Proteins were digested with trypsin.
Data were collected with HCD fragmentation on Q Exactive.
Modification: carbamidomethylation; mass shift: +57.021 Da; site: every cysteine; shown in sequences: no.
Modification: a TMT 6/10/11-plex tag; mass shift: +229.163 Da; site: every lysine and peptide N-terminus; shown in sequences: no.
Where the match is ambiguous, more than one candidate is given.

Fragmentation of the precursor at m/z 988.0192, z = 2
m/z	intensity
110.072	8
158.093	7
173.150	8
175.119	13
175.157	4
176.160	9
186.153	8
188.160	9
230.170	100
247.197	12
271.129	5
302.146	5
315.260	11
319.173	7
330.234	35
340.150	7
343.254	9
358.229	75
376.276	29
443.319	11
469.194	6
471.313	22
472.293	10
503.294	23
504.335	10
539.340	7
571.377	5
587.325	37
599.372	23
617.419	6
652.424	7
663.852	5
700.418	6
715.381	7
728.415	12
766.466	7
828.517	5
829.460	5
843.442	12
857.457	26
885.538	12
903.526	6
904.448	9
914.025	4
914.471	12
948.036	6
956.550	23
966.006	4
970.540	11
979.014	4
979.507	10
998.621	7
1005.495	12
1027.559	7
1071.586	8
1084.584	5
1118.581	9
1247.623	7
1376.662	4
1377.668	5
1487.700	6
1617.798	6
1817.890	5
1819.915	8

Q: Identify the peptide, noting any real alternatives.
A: QIQEEITGNTEALSGR - 99%

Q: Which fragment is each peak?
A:
m/z 175.119: y1
m/z 319.173: y3
m/z 503.294: y5
m/z 904.448: y9
m/z 1005.495: y10
m/z 1118.581: y11
m/z 1247.623: y12
m/z 1376.662: y13
m/z 1617.798: y15
m/z 358.229: b1
m/z 471.313: b2
m/z 599.372: b3
m/z 728.415: b4
m/z 857.457: b5
m/z 970.540: b6
m/z 1071.586: b7
m/z 158.093: y1-NH3
m/z 302.146: y3-NH3
m/z 1487.700: y14-NH3
m/z 330.234: a1
m/z 443.319: a2
m/z 571.377: a3
m/z 700.418: a4
m/z 829.460: a5
m/z 979.014: precursor-H2O 2+
m/z 979.507: precursor-NH3 2+
m/z 230.170: whole tag
m/z 1377.668: y13 iso1

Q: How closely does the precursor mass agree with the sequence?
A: Referenced to the computed m/z of 988.0183, the error is +0.9 ppm.

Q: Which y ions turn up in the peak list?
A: y1, y3, y5, y9, y10, y11, y12, y13 and y15.

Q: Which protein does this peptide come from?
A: Alpha-parvin (Parva, Q9EPC1), residues 229 to 244.

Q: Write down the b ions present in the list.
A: b1, b2, b3, b4, b5, b6 and b7.